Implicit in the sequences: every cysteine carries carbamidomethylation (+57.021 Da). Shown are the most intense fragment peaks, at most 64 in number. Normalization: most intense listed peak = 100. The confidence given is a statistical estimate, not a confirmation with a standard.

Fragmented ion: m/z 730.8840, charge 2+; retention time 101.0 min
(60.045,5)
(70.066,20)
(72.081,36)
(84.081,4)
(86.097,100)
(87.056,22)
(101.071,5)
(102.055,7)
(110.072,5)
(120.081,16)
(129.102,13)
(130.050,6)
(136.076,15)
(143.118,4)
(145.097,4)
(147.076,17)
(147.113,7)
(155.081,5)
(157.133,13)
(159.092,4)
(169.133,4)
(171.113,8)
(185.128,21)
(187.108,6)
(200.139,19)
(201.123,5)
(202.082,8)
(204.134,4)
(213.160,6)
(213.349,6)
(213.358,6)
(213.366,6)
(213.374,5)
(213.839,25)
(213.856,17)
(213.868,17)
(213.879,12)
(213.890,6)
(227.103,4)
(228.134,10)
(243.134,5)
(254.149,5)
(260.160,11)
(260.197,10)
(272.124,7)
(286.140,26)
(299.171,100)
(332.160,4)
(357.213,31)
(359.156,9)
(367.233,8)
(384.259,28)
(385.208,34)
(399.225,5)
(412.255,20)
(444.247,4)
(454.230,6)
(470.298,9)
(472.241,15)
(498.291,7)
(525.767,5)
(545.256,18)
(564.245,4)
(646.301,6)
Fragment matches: 86.097 is immonium L/I, 72.081 is immonium V, 385.208 is b4, 357.213 is a4, 286.140 is b3, 70.066 is immonium P, 545.256 is y5, 120.081 is immonium F, 129.102 is y1-H2O, 470.298 is a5, 171.113 is b2, 498.291 is b5, 147.113 is y1, 102.055 is immonium E, 272.124 is int GDV, 187.108 is y2-NH3, 646.301 is y6, 84.081 is immonium K-NH3, 204.134 is y2, 143.118 is a2
Assignment: LGDVIGFITPEDGK (99%)
Modifications: none | Formula: C66H105N15O22 | Theoretical neutral mass: 1459.7559 Da | Mass error: -1.7 ppm | Intensity explained: 41% | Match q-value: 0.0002 | Protein match: assimilatory sulfite reductase (NADPH) (CNAG_05070, J9VNZ3) | Protein's organism: Cryptococcus neoformans | Measured neutral mass: 1459.753 Da

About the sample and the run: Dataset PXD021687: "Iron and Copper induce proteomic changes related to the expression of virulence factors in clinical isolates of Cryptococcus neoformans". The specimen is from Cryptococcus neoformans VNI. Digestion enzyme: trypsin. Instrument | Q Exactive HF.